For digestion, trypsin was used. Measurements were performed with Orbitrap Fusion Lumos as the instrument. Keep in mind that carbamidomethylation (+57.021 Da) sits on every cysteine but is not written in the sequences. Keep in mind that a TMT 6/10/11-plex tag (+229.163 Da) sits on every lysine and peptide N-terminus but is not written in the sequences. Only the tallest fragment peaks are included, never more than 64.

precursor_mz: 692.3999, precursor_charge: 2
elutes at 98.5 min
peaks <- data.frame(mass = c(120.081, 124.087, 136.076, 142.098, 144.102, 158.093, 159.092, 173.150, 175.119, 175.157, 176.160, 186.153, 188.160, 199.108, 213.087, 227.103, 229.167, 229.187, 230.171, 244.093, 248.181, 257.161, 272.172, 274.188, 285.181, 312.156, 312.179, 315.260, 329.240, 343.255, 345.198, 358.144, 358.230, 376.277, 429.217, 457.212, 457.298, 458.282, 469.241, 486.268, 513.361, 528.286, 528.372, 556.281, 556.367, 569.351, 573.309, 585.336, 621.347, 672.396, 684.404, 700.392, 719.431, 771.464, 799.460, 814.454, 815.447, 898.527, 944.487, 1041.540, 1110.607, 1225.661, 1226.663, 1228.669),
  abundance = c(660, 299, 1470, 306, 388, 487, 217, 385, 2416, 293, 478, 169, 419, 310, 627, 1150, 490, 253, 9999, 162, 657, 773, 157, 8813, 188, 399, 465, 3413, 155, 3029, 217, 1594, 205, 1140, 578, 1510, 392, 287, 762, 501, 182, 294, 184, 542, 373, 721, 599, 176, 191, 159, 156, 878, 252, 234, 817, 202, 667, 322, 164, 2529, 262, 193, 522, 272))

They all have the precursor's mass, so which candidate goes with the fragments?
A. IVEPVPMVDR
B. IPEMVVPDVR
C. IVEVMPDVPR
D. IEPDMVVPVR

The peptide is IPEMVVPDVR (B). The matched b and y ions number 3 for A, 14 for B, 6 for C and 7 for D.

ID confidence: 0.99
Fragment annotation: 230.17 = cleaved tag, 274.19 = y2, 315.26 = a1, 343.26 = b1, 1041.54 = y9, 175.12 = y1, 358.14 = int(PEM), 457.21 = int(PEMV), 227.10 = int(PE), 700.39 = b4, 799.46 = b5, 257.16 = y2-NH3, 469.24 = y4-NH3, 569.35 = b3, 815.45 = y7, 213.09 = int(PD), 556.28 = int(PEMVV), 486.27 = y4, 158.09 = y1-NH3, 312.16 = int(VPD), 898.53 = b6, 199.11 = int(PE-CO), 1110.61 = b8, 771.46 = a5, 585.34 = y5, 944.49 = y8, 672.40 = a4, 684.40 = y6